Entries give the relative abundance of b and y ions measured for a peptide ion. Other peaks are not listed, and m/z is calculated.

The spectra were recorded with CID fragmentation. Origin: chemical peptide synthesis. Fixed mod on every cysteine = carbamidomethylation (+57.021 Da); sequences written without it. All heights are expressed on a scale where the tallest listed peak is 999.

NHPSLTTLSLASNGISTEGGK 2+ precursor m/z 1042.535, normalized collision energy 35
349.162; 32 b3
390.198; 48 y4
436.194; 11 b4
491.246; 93 y5
549.278; 49 b5
567.293; 43 y12^2+
578.278; 171 y6
650.326; 61 b6
667.352; 19 y14^2+
691.362; 74 y7
697.357; 21 b14^2+
748.384; 158 y8
751.373; 33 b7
847.939; 74 b17^2+
862.427; 167 y9
864.457; 317 b8
868.457; 4 y18^2+
912.460; 20 b18^2+
916.984; 288 y19^2+
940.971; 13 b19^2+
949.458; 666 y10
951.489; 81 b9
969.482; 5 b20^2+
985.513; 130 y20^2+
1020.496; 603 y11
1064.573; 82 b10
1133.580; 160 y12
1135.611; 380 b11
1220.612; 738 y13
1222.643; 95 b12
1333.696; 252 y14
1336.686; 68 b13
1393.707; 36 b14
1434.743; 327 y15
1506.791; 271 b15
1535.791; 239 y16
1648.875; 34 y17
1694.871; 55 b17
1735.907; 41 y18
1823.913; 46 b18
1832.960; 999 y19

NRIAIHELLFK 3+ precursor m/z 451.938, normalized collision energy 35
136.079; 3 b2^2+
147.113; 88 y1
192.621; 1 b3^2+
204.136; 3 y3^2+
228.140; 8 b4^2+
271.151; 63 b2
284.682; 2 b5^2+
294.181; 165 y2
325.200; 4 y5^2+
353.211; 484 b6^2+
384.235; 70 b3
393.729; 842 y6^2+
407.265; 85 y3
417.733; 762 b7^2+
455.272; 53 b4
474.275; 948 b8^2+
485.790; 14 y8^2+
520.349; 298 y4
530.817; 836 b9^2+
542.332; 50 y9^2+
568.357; 999 b5
604.351; 194 b10^2+
620.382; 8 y10^2+
649.392; 666 y5
705.415; 50 b6
786.451; 152 y6
834.458; 19 b7
899.535; 7 y7
947.542; 10 b8
970.572; 1 y8
1060.626; 14 b9

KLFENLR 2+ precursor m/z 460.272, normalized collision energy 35
175.119; 21 y1
242.186; 61 b2
288.203; 17 y2
339.682; 15 y5^2+
373.216; 5 b6^2+
389.255; 22 b3
396.224; 10 y6^2+
402.246; 106 y3
518.297; 31 b4
531.289; 133 y4
632.340; 4 b5
678.357; 999 y5
745.424; 22 b6
791.441; 854 y6

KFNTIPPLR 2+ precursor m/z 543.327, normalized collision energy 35
175.119; 26 y1
241.658; 5 y4^2+
246.134; 1 b4^2+
276.171; 35 b2
288.203; 6 y2
298.200; 1 y5^2+
348.724; 1 y6^2+
351.203; 3 b6^2+
385.256; 20 y3
390.214; 19 b3
456.271; 30 b8^2+
479.279; 12 y8^2+
482.309; 999 y4
491.261; 21 b4
595.393; 113 y5
604.345; 252 b5
696.440; 106 y6
701.398; 8 b6
798.451; 3 b7
810.483; 284 y7
911.535; 43 b8
957.552; 354 y8

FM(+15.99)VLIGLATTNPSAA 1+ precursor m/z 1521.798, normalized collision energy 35
459.220; 3 y5
507.264; 13 b4
560.267; 5 y6
620.348; 26 b5
661.315; 13 y7
677.369; 21 b6
732.352; 34 y8
790.453; 83 b7
845.436; 15 y9
861.490; 217 b8
902.458; 91 y10
962.538; 136 b9
1015.542; 30 y11
1063.586; 110 b10
1128.626; 31 y12
1177.629; 444 b11
1227.694; 10 y13
1274.681; 38 b12
1361.713; 57 b13
1374.730; 4 y14
1432.750; 999 b14

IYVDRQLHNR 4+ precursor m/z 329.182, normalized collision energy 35
145.085; 1 y2^2+
175.119; 3 y1
213.614; 4 y3^2+
223.126; 1 y5^3+
270.156; 4 y4^2+
275.160; 26 y6^3+
277.155; 22 b2
289.162; 10 y2
313.502; 9 y7^3+
324.179; 1 b5^2+
334.185; 1 y5^2+
342.522; 4 b8^3+
346.525; 384 y8^3+
376.223; 1 b3
380.537; 1 b9^3+
388.208; 2 b6^2+
400.879; 999 y9^3+
412.236; 19 y6^2+
426.221; 11 y3
444.751; 1 b7^2+
469.749; 53 y7^2+
491.250; 1 b4
513.280; 1 b8^2+
519.284; 13 y8^2+
539.305; 1 y4
667.363; 1 y5
775.410; 1 b6

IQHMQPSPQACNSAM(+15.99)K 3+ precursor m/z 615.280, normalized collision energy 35
183.096; 8 y3^2+
190.108; 3 b3^2+
242.150; 48 b2
294.148; 34 y2
363.649; 42 y6^2+
365.185; 35 y3
368.184; 27 b6^2+
379.209; 25 b3
399.168; 82 y7^2+
411.700; 507 b7^2+
452.217; 90 y4
460.226; 29 b8^2+
463.197; 16 y8^2+
510.249; 86 b4
511.723; 999 y9^2+
524.256; 243 b9^2+
555.239; 83 y10^2+
559.774; 218 b10^2+
566.260; 176 y5
603.766; 692 y11^2+
638.308; 369 b5
639.790; 198 b11^2+
667.795; 43 y12^2+
696.811; 33 b12^2+
726.291; 232 y6
733.315; 29 y13^2+
735.361; 34 b6
775.846; 25 b14^2+
797.328; 246 y7
822.393; 612 b7
849.363; 62 b15^2+
865.874; 29 y15^2+
919.445; 9 b8
925.387; 29 y8
1022.439; 300 y9
1047.504; 30 b9
1109.471; 8 y10
1118.541; 13 b10
1206.524; 3 y11
1392.615; 2 b12

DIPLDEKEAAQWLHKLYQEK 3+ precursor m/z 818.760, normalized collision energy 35
229.118; 1 b2
276.155; 10 y2
284.142; 2 y4^2+
326.171; 37 b3
404.214; 8 y3
406.213; 2 b7^2+
439.255; 6 b4
473.261; 34 y7^2+
506.253; 5 b9^2+
529.803; 9 y8^2+
554.282; 5 b5
567.277; 35 y4
605.801; 13 b11^2+
622.843; 35 y9^2+
680.361; 64 y5
683.325; 20 b6
698.841; 16 b12^2+
722.391; 37 y11^2+
755.383; 29 b13^2+
757.909; 68 y12^2+
808.456; 52 y6
811.420; 4 b7
822.431; 35 y13^2+
886.478; 111 y14^2+
887.960; 44 b15^2+
940.462; 19 b8
944.502; 25 b16^2+
945.515; 101 y7
950.999; 175 y15^2+
1008.513; 253 y16^2+
1011.499; 23 b9
1026.033; 15 b17^2+
1058.599; 29 y8
1065.055; 154 y17^2+
1082.536; 15 b10
1090.063; 15 b18^2+
1113.581; 999 y18^2+
1154.584; 23 b19^2+
1170.123; 9 y19^2+
1210.595; 14 b11
1244.679; 15 y9
1372.737; 3 y10
1396.674; 3 b12
1443.774; 3 y11
1509.758; 5 b13
1514.811; 2 y12
1643.854; 1 y13
1646.817; 1 b14
1771.949; 1 y14
1774.912; 1 b15

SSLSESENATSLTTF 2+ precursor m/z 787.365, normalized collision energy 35
267.134; 61 y2
288.155; 192 b3
368.182; 27 y3
375.187; 185 b4
481.266; 82 y4
504.230; 983 b5
568.298; 402 y5
591.262; 335 b6
669.345; 654 y6
740.383; 467 y7
834.348; 663 b8
854.425; 605 y8
905.385; 940 b9
983.468; 299 y9
1006.432; 999 b10
1070.500; 728 y10
1093.464; 321 b11
1199.543; 175 y11
1206.548; 53 b12
1286.575; 199 y12
1307.596; 80 b13

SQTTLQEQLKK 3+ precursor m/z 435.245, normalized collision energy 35
138.108; 1 y2^2+
147.113; 11 y1
216.098; 197 b2
258.679; 7 y4^2+
275.208; 4 y2
317.146; 15 b3
323.200; 4 y5^2+
387.229; 15 y6^2+
388.292; 11 y3
418.193; 158 b4
443.771; 26 y7^2+
494.295; 138 y8^2+
516.350; 9 y4
531.277; 3 b5
544.819; 999 y9^2+
579.312; 8 b10^2+
608.848; 29 y10^2+
645.393; 16 y5
659.336; 2 b6
773.452; 6 y6
788.378; 1 b7
886.536; 2 y7
987.583; 1 y8
1029.521; 3 b9